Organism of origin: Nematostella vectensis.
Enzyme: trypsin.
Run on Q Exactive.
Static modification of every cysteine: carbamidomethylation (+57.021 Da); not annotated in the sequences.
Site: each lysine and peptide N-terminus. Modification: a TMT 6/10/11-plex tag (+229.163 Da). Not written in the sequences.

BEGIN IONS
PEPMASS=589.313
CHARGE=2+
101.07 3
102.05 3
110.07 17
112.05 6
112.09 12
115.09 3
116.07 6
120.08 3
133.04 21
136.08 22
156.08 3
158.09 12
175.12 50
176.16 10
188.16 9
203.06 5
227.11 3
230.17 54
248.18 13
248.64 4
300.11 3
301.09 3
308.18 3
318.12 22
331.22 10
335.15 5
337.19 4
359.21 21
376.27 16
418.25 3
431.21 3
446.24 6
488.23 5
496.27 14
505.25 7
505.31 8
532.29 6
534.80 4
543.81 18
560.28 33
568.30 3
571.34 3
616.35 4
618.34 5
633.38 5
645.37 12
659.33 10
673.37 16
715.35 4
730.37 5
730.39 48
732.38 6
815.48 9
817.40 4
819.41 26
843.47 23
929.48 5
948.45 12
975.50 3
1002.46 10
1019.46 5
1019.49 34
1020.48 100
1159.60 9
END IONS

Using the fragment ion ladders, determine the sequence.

Converting the precursor at m/z 589.313 (2+) to neutral mass gives 1176.611 Da.

y fragments, read from the C-terminus, starting with one water and one proton (19.018):
y1 175.12: +156.10 = R
y2 335.15: +160.03 = C(+57.02)
y4 505.25: +170.10 = tentatively A + V, or G + L/I, order unknown
y5 618.34: +113.09 = L/I
y6 732.38: +114.04 = N
y7 819.41: +87.03 = S
From the last y ion up to MH+: 358.21 = E with the terminal +229.16

b ladder, read from the N-terminal end, beginning with a proton (1.007):
b1 359.21: +358.20 = E with the terminal +229.16
b2 446.24: +87.03 = S
b3 560.28: +114.04 = N
b4 673.37: +113.09 = L/I
b5 730.39: +57.02 = G
b6 843.47: +113.08 = L/I
End of the b ladder to MH+ - H2O: 316.14 = tentatively C(+57.02) + R, order unknown

Peptide match ESNIGLCR; calc. mass 1176.612 Da. The mass differences alone cannot distinguish L from I.

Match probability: 99%
Fragment ions: y1 = 175.12, y2 = 335.15, y4 = 505.25, y5 = 618.34, y6 = 732.38, y7 = 819.41, b1 = 359.21, b2 = 446.24, b3 = 560.28, b4 = 673.37, b5 = 730.39, b6 = 843.47, y1-NH3 = 158.09, y2-NH3 = 318.12, y3-NH3 = 431.21, y4-NH3 = 488.23, y6-NH3 = 715.35, a1 = 331.22, a2 = 418.25, a3 = 532.29, a4 = 645.37, a6 = 815.48, imm(E) = 102.05, imm(R-NH3) = 112.09, imm(C(cam)) = 133.04, tag ion = 230.17